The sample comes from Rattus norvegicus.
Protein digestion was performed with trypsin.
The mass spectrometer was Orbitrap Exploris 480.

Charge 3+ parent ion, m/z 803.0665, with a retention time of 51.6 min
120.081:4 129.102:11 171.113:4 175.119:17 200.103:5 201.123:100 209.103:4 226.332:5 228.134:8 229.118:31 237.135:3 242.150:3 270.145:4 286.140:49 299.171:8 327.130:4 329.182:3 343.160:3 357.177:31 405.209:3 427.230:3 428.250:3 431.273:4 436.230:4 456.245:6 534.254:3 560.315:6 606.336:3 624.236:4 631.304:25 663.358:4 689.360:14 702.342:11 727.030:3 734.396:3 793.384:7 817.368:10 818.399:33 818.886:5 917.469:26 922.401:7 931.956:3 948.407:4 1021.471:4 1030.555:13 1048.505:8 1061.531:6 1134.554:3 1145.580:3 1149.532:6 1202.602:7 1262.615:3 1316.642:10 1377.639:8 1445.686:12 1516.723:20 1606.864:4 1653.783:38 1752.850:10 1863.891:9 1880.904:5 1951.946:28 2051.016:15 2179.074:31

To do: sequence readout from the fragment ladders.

The neutral mass calculated from the precursor m/z 803.0665 and charge 3+ is 2406.178 Da.

Reading the y ions from the C-terminus, with water plus a proton (19.018) as the start:
y1 175.119: +156.101 = R
y3 431.273: +256.154 = possibly K + Q
y4 560.315: +129.042 = E
y5 689.360: +129.045 = E
y6 818.399: +129.039 = E
y7 917.469: +99.070 = V
y8 1030.555: +113.086 = L/I
y9 1145.580: +115.025 = D
y10 1202.602: +57.022 = G
y11 1316.642: +114.040 = N
y12 1445.686: +129.044 = E
y13 1516.723: +71.037 = A
y14 1653.783: +137.060 = H
y15 1752.850: +99.067 = V
y16 1880.904: +128.054 = Q
y17 1951.946: +71.042 = A
y18 2051.016: +99.070 = V
y 2179.074: +128.058 = possibly Q, or A + G
Going from the last y ion to the whole peptide (MH+): 228.11 = possibly D + L/I, or E + V, or M + P

b series (read from the N-terminus; start 1.007, a proton):
b2 229.118: +228.111 = possibly D + L/I, or E + V, or M + P
b3 286.140: +57.022 = G
b4 357.177: +71.037 = A
b5 456.245: +99.068 = V
b 1262.615: +806.370 = an unread stretch
b 1377.639: +115.024 = D

These singly charged ions give only part of the sequence: [228.111]GAVAQVHAENGDLVEEE[256.154]R. Any L could be I.

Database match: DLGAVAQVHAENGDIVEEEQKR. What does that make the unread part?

228.111 Da is DL, whose residues add up to 228.111.
256.154 Da is QK, whose residues add up to 256.154.
Peptide mass: 2406.178 Da (calculated).

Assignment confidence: 0.99
Peak identities:
175.119 y1
431.273 y3
560.315 y4
689.360 y5
818.399 y6
917.469 y7
1030.555 y8
1145.580 y9
1202.602 y10
1316.642 y11
1445.686 y12
1516.723 y13
1653.783 y14
1752.850 y15
1880.904 y16
1951.946 y17
2051.016 y18
1061.531 y19^2+
2179.074 y20
727.030 y20^3+
229.118 b2
286.140 b3
357.177 b4
456.245 b5
1262.615 b13
1377.639 b14
818.886 y14-NH3^2+
1863.891 y16-NH3
931.956 y16-H2O^2+
201.123 a2
329.182 a4
428.250 a5
171.113 internal-LG
200.103 internal-AQ
209.103 internal-HA
228.134 internal-QV
237.135 internal-VH
242.150 internal-LGA
299.171 internal-VAQ
436.230 internal-AQVH